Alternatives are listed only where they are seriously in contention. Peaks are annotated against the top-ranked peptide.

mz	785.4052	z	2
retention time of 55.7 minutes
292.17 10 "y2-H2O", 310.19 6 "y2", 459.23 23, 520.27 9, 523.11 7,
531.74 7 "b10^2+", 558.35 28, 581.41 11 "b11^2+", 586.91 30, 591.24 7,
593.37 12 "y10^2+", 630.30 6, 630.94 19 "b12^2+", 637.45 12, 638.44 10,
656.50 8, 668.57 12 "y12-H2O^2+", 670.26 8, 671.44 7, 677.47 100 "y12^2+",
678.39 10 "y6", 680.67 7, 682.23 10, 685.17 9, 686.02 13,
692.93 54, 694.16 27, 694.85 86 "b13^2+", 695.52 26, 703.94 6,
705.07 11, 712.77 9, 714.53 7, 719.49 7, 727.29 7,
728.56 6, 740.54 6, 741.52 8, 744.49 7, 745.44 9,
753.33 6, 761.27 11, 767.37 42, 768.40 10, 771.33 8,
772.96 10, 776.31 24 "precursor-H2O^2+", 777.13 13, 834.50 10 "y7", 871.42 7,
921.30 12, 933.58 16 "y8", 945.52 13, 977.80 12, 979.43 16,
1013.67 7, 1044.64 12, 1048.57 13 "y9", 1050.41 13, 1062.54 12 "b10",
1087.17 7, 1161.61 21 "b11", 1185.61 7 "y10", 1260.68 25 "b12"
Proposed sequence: TDPAHDVRVAVVQY [99%]
Calculated mass: 1568.7947 Da | Protein's organism: Homo sapiens | Specificity: one end was not made by the enzyme | Residues whose order the peaks leave open: T1-D2, P3-A4, V9-A10

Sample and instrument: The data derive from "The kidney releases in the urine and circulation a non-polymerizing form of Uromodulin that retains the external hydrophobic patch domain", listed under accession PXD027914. Sample from Homo sapiens. Sample details: method: Orbitrap Fusion Lumos, chymotrypsin digest, CID. Digestion enzyme: chymotrypsin. MS2 fragmentation method: CID. Fragments were measured at unit resolution, so match them within 0.5 m/z.